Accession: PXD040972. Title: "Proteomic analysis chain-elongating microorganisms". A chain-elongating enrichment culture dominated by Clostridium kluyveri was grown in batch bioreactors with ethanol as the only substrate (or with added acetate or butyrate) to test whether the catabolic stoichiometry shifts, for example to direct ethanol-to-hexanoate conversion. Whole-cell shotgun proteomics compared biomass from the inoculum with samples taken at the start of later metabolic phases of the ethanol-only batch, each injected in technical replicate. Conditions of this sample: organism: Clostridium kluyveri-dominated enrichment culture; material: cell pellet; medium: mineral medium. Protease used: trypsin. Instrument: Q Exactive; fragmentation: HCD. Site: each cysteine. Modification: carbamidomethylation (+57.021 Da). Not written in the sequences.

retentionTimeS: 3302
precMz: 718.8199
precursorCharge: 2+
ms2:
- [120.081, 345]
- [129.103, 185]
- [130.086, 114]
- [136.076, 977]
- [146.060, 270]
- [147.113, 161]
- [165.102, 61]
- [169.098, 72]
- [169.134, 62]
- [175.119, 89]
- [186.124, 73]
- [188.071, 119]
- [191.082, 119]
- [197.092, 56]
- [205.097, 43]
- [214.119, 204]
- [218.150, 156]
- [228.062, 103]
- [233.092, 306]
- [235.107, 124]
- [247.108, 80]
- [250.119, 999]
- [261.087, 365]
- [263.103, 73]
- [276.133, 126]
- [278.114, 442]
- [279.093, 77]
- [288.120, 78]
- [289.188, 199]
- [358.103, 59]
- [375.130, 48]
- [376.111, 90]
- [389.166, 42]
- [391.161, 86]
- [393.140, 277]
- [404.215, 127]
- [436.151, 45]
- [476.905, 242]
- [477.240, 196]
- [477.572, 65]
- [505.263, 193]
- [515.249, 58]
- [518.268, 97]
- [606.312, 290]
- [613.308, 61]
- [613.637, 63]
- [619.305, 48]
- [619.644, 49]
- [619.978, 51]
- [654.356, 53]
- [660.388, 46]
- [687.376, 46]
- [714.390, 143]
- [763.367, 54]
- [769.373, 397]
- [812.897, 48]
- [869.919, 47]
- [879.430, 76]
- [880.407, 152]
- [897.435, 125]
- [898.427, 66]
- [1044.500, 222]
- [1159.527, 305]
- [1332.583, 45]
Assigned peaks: 147.113 y1 +K | 218.150 y2 +A | 289.188 y3 +A | 404.215 y4 +D | 505.263 y5 +T | 606.312 y6 +T | 769.373 y7 +Y | 897.435 y8 +Q | 1044.500 y9 +F | 1159.527 y10 +D | 278.114 b2 +NY | 393.140 b3 +D | 129.103 y1-H2O | 130.086 y1-NH3 | 879.430 y8-H2O | 880.407 y8-NH3 | 261.087 b2-NH3 | 375.130 b3-H2O | 376.111 b3-NH3 | 250.119 a2 | 235.107 internal DF-CO | 263.103 internal DF | 276.133 internal FQ | 288.120 internal TDA | 389.166 internal TTDA | 391.161 internal DFQ | 120.081 imm(F) | 136.076 imm(Y)
Putative IDs:
* NYDFQYTTDAAK [99%]
Modified residues: none
Error: -0.2 ppm
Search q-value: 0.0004
Residues the ladder does not order: N1-Y2